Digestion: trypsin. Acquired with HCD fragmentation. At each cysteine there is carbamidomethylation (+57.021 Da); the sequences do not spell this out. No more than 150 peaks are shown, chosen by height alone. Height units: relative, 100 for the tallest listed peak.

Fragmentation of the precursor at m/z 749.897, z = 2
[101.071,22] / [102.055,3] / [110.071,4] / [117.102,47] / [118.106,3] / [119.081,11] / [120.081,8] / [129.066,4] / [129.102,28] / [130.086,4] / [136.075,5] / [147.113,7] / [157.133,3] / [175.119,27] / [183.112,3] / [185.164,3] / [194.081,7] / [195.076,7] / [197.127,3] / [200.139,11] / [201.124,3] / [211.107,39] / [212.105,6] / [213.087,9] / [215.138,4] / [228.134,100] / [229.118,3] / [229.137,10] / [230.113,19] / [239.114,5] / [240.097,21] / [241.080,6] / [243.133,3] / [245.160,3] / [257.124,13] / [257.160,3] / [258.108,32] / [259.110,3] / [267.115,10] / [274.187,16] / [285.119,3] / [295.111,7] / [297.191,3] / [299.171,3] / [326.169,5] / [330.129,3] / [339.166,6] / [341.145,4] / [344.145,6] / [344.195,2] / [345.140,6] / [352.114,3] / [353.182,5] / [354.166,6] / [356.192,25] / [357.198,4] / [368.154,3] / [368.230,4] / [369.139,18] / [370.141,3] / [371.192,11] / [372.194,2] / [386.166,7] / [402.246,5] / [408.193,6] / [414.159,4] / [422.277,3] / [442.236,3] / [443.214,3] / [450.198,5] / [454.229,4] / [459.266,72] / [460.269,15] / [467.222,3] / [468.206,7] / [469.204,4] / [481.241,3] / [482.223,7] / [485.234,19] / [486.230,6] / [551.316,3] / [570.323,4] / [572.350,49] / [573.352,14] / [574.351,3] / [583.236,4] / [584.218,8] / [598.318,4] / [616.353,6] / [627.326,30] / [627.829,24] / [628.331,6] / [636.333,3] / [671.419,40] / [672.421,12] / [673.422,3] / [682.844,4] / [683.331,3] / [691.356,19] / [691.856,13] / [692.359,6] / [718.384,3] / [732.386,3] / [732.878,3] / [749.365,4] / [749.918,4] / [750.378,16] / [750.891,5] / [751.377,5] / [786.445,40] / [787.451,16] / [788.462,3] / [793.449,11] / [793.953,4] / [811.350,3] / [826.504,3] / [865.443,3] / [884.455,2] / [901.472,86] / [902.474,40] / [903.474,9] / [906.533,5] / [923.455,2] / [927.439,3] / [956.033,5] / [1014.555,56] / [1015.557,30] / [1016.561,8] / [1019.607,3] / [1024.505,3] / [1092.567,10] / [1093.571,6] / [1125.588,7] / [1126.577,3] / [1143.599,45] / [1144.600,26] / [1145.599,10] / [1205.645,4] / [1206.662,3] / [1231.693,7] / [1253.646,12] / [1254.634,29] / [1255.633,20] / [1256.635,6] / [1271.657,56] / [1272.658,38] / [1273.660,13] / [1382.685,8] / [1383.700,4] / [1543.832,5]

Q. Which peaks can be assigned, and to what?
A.
- imm(Q), 101.07
- imm(E), 102.06
- y_1, 175.12
- a_2, 200.14
- ID-CO internal, 201.12
- b_2-NH3, 211.11
- EI-CO internal, 215.14
- b_2, 228.13
- ID internal, 229.12
- b_2 M+1, 229.14
- QE-CO internal, 230.11
- QE-H2O internal, 240.10
- EI internal, 243.13
- QQ internal, 257.12
- y_2-NH3, 257.16
- QE internal, 258.11
- QE internal M+1, 259.11
- y_2, 274.19
- IGQ internal, 299.17
- DDV internal, 330.13
- b_3-NH3, 339.17
- IDD internal, 344.15
- QEI-H2O internal, 353.18
- b_3, 356.19
- b_3 M+1, 357.20
- QQE-H2O internal, 368.15
- QEI internal, 371.19
- QEI internal M+1, 372.19
- QQE internal, 386.17
- y_3, 402.25
- y_4-NH3, 442.24
- IDDV internal, 443.21
- y_4, 459.27
- y_4 M+1, 460.27
- b_4-H2O, 467.22
- b_4-NH3, 468.21
- b_4, 485.23
- a_5, 570.32
- y_5, 572.35
- y_5 M+1, 573.35
- y_5 M+2, 574.35
- b_5, 598.32
- y_11-H2O²⁺, 627.33
- y_11-H2O²⁺ M+1, 627.83
- y_11-H2O²⁺ M+2, 628.33
- y_11²⁺, 636.33
- y_6, 671.42
- y_6 M+1, 672.42
- y_6 M+2, 673.42
- y_12-H2O²⁺, 691.36
- y_12-H2O²⁺ M+1, 691.86
- y_12-H2O²⁺ M+2, 692.36
- y_7, 786.45
- y_7 M+1, 787.45
- b_7-NH3, 811.35
- y_8, 901.47
- y_8 M+1, 902.47
- y_8 M+2, 903.47
- b_8, 927.44
- y_9, 1014.56
- y_9 M+1, 1015.56
- y_9 M+2, 1016.56
- y_10-H2O, 1125.59
- y_10-NH3, 1126.58
- y_10, 1143.60
- y_10 M+1, 1144.60
- y_10 M+2, 1145.60
- y_11-H2O, 1253.65
- y_11-NH3, 1254.63
- y_11-NH3 M+1, 1255.63
- y_11-NH3 M+2, 1256.64
- y_11, 1271.66
- y_11 M+1, 1272.66
- y_11 M+2, 1273.66
- y_12-NH3, 1382.69

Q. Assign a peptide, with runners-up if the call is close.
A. VQQEIDDVIGQVR - firm

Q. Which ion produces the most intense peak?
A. The m/z 228.134 peak is b_2, meaning the first 2 residues (VQ), charge 1+.

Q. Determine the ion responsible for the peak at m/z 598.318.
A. The identity of the m/z 598.318 peak is b_5: the first 5 residues (VQQEI), charge 1+.

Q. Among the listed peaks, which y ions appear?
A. y1, y2, y3, y4, y5, y6, y7, y8, y9, y10 and y11.

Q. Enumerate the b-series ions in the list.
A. b2, b3, b4, b5 and b8.